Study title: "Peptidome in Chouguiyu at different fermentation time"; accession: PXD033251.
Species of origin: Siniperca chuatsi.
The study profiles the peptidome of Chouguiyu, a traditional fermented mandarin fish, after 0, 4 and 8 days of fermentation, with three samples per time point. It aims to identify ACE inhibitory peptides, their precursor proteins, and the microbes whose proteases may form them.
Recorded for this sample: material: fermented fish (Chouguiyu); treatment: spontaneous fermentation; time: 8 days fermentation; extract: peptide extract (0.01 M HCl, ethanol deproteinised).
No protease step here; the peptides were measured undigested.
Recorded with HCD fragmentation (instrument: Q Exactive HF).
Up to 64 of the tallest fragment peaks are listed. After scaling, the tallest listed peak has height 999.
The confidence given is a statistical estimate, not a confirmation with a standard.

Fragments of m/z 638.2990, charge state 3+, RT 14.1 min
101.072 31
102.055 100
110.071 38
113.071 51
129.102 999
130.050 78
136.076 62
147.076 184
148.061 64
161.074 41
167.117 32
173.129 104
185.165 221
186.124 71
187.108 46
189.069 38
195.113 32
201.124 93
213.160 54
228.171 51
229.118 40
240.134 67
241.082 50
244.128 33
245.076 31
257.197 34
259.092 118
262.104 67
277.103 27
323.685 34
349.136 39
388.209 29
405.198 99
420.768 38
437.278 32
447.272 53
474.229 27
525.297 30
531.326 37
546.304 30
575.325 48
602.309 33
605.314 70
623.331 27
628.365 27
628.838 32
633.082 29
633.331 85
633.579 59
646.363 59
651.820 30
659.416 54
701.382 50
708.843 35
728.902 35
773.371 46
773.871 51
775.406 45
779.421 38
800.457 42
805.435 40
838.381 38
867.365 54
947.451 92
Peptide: GMGQKDSYVGDEAQSKRG
Reliability: 90%
Other contenders: none close
Theoretical neutral mass: 1911.8745 Da | Share of listed intensity explained: 16% | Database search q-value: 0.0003 | Neutral mass: 1911.875 Da
Assignments:
mz,ion
101.072,immonium Q
102.055,immonium E
136.076,immonium Y
161.074,a2
189.069,b2
323.685,y6++
388.209,y7++
447.272,y4
474.229,y9++
575.325,y5
646.363,y6
775.406,y7
867.365,b8
947.451,y9